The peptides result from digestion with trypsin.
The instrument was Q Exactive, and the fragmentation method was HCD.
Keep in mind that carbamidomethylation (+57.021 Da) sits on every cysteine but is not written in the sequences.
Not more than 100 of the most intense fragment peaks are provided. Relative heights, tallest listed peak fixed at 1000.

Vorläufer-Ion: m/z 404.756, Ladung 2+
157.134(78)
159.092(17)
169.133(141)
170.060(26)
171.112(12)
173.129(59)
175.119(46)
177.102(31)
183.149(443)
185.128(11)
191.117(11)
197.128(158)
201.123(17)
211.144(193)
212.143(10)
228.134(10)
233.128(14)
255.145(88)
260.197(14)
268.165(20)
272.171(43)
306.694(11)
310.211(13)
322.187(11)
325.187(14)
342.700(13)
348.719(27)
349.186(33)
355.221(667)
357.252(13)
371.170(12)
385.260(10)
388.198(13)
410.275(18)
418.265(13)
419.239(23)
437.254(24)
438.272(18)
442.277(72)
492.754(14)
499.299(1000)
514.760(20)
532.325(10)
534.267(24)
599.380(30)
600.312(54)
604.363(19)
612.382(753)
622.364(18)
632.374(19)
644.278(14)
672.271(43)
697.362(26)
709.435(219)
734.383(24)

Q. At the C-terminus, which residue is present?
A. R = arginine.

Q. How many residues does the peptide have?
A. It has 8 residues.

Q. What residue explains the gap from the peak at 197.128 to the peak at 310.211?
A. A difference of 113.083 is observed; it matches leucine or isoleucine (L/I), residue mass 113.084.

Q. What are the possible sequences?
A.
1. VPLGGIPR | 0.99

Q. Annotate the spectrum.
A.
| m/z | ion |
|---|---|
| 499.299 | y5 |
| 612.382 | y6 |
| 355.221 | y7²⁺ |
| 183.149 | PL-CO internal |
| 709.435 | y7 |
| 211.144 | PL internal |
| 197.128 | b2 |
| 169.133 | a2 |
| 255.145 | y2-NH3 |
| 442.277 | y4 |
| 175.119 | y1 |
| 272.171 | y2 |
| 268.165 | PLG internal |
| 438.272 | PLGGI internal |
| 325.187 | PLGG internal |
| 310.211 | b3 |
| 171.112 | LG internal |
| 306.694 | y6²⁺ |
| 228.134 | LGG internal |

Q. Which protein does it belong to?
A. KaiC domain-containing protein (aq_204, O66582), residues 62 to 69.

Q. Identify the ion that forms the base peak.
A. The ion observed at m/z 499.299 is y5. It represents the last 5 residues (GGIPR), charge 1+.